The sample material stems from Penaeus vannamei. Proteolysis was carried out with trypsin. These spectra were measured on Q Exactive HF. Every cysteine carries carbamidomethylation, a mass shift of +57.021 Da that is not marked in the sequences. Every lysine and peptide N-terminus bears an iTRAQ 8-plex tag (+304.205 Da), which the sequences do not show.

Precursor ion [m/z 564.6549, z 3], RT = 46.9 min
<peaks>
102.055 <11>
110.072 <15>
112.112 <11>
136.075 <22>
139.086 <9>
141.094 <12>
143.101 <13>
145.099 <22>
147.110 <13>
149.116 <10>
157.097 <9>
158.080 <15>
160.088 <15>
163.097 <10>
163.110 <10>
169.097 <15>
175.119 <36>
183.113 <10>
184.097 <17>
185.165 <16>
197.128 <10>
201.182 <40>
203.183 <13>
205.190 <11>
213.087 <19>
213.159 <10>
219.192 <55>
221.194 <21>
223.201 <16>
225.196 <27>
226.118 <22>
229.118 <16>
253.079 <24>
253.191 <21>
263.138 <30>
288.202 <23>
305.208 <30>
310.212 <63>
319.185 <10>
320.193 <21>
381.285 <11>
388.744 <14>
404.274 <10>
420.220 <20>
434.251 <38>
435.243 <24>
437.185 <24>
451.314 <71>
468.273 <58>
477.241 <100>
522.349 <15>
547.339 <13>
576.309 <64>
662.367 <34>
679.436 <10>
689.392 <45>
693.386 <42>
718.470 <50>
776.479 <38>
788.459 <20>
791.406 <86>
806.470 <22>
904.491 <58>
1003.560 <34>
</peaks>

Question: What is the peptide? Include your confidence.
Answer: EIDEIVLVGGSTR (confidence 0.99)

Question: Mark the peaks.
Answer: 477.241 is y5; 791.406 is b4; 576.309 is y6; 904.491 is b5; 689.392 is y7; 434.251 is b1; 175.119 is y1; 662.367 is b3; 1003.560 is b6; 420.220 is y4; 788.459 is y8; 547.339 is b2; 102.055 is imm(E)

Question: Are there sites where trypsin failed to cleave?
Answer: There are none.

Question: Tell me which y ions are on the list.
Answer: y1, y4, y5, y6, y7 and y8.

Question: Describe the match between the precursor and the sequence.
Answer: By calculation the m/z is 564.6542, which means an error of +1.2 ppm.

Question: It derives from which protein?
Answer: Bip (C7M84_015661, A0A423SQ51), residues 355 to 367 (other genes whose proteins hold it: 2).